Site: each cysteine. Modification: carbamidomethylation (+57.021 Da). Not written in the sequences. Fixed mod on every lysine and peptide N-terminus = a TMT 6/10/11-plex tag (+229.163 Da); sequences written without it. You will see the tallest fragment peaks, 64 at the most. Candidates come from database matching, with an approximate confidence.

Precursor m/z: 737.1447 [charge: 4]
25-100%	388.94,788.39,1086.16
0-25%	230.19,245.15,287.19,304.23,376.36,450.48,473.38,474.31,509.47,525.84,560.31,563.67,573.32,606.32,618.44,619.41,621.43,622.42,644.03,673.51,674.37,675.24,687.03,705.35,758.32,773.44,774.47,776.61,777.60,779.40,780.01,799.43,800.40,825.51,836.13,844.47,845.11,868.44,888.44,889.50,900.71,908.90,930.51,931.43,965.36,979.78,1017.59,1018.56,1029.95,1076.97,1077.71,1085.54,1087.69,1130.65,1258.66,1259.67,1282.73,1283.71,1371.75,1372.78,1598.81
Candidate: NSENVDELQLPEGFRPDFRPK
Certainty: confident, 99%
Other contenders: nothing close
Modified residues: only the fixed ones
Calculated monoisotopic mass: 2944.5449 Da
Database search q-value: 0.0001
Protein match: E3 ubiquitin-protein ligase UBR2 (UBR2, Q8IWV8)
Taxon: Homo sapiens
Observed mass: 2944.550 Da
Order not shown by the fragments: N1-N4, L8-Q9, P11-E12, G13-D17, F18-R19
Ion assignments: y1 at 376.36 | y4²⁺ at 388.94 | y2 at 473.38 | y2+i at 474.31 | y11³⁺ at 525.84 | y14³⁺ at 644.03 | b4 at 674.37 | b5 at 773.44 | b5+i at 774.47 | y4 at 776.61 | y4+i at 777.60 | y11²⁺ at 788.39 | b12²⁺ at 799.43 | b6 at 888.44 | b6+i at 889.50 | b7 at 1017.59 | b7+i at 1018.56 | b17²⁺ at 1085.54 | b9 at 1258.66 | b9+i at 1259.67 | b10 at 1371.75 | b10+i at 1372.78

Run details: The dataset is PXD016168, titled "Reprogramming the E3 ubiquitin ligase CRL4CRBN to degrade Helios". The sample was obtained from Homo sapiens. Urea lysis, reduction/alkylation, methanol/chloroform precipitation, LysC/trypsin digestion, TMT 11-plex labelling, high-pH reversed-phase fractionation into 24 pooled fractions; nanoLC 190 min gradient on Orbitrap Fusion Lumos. Sample details: run type: fraction series; strain: Jurkat; material: cells; health: T-cell acute lymphoblastic leukemia cell line; time: 4 hours; tmt channels: vehicle (DMSO) x3, ALV1 1 µM, ALV2 1 µM; fraction: 8. The proteins had been digested by trypsin. How were the spectra acquired? On Orbitrap Fusion Lumos, using CID. Fragment m/z values are accurate only to about 0.5.